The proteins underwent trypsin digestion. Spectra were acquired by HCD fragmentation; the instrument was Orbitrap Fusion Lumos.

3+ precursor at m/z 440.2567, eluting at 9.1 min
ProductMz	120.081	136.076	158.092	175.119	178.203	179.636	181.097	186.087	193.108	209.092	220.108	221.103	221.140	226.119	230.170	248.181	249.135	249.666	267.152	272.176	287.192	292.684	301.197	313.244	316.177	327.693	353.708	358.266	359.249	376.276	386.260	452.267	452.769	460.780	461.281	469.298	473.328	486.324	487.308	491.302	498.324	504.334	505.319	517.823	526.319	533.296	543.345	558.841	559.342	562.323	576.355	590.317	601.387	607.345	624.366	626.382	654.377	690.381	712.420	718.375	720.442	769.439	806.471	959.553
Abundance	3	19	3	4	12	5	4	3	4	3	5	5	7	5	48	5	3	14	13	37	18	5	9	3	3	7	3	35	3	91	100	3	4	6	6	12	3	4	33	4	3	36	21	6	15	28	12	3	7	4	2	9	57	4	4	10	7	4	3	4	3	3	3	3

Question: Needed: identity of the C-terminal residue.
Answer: Lysine, K.

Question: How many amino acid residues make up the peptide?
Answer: The peptide is 8 residues long.

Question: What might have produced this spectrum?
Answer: [+229.1629]-GVM[+15.9949]GQPQK[+229.1629]
Estimated probability: 99%

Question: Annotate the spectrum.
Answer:
internal GQ-CO	158.092
internal GQ	186.087
internal QP	226.119
intact tag	230.170
b1	287.192
y3-NH3++	292.684
y3++	301.197
a2	358.266
y1-NH3	359.249
y1	376.276
b2	386.260
b3-CH4SO	469.298
y2-H2O	486.324
y2-NH3	487.308
y2	504.334
b4-CH4SO	526.319
b3	533.296
a4	562.323
b4	590.317
y3	601.387
b5-CH4SO	654.377
a5	690.381
y4-NH3	712.420
b5	718.375
y5-NH3	769.439

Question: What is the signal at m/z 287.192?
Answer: The ion observed at m/z 287.192 is b1. It represents the first residue (G), charge 1+.

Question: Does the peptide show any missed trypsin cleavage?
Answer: None present.

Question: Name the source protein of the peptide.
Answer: Apolipoprotein A-V (Apoa5, Q8C7G5), residues 36 to 43.